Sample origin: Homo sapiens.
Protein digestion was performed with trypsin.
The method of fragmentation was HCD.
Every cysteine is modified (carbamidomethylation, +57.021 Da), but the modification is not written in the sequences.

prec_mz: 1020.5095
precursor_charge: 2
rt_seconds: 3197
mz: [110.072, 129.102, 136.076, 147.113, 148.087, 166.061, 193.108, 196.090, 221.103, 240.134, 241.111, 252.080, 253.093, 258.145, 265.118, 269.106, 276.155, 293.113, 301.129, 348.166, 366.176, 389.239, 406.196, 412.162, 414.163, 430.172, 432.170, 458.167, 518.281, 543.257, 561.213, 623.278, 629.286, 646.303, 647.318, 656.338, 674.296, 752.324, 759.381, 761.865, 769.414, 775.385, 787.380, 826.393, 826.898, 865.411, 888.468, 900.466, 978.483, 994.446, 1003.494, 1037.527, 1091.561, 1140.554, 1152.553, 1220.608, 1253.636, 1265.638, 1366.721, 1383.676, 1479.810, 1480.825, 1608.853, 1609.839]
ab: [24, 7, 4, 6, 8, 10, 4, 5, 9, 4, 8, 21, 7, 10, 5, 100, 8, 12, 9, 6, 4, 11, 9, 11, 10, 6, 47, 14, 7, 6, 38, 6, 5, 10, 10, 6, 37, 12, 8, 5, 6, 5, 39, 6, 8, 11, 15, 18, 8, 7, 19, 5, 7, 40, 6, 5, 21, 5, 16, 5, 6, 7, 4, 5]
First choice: MHYEILIHDLQEEIEK
Reliability: 99%
Lower-ranked matches: n/a
Modified residues: none
Precursor error: +0.5 ppm
Explained intensity: 80%
Bonds covered: 14 of 15
Protein match: Mast cell carboxypeptidase A (CPA3, P15088)
Residues: 87-102
Organism: Homo sapiens
Order not fixed by the main ion series: M1-H2
Fragment assignments: H immonium at 110.072; y1-H2O at 129.102; Y immonium at 136.076; y1 at 147.113; a2 at 241.111; int HD at 253.093; y2-H2O at 258.145; int YE-CO at 265.118; b2 at 269.106; y2 at 276.155; int YE at 293.113; int HY at 301.129; int IHD at 366.176; y3 at 389.239; int YEI at 406.196; int HYE-H2O at 412.162; b3-H2O at 414.163; int HYE at 430.172; b3 at 432.170; y4 at 518.281; int HYEI at 543.257; b4 at 561.213; a5 at 646.303; y5 at 647.318; b5 at 674.296; a6 at 759.381; b12^2 at 761.865; y6 at 775.385; b6 at 787.380; b13^2 at 826.393; b13^2+i at 826.898; y7 at 888.468; b7 at 900.466; y8 at 1003.494; b8 at 1037.527; y9 at 1140.554; b9 at 1152.553; y10 at 1253.636; b10 at 1265.638; y11 at 1366.721; y12 at 1479.810; y12+i at 1480.825; y13 at 1608.853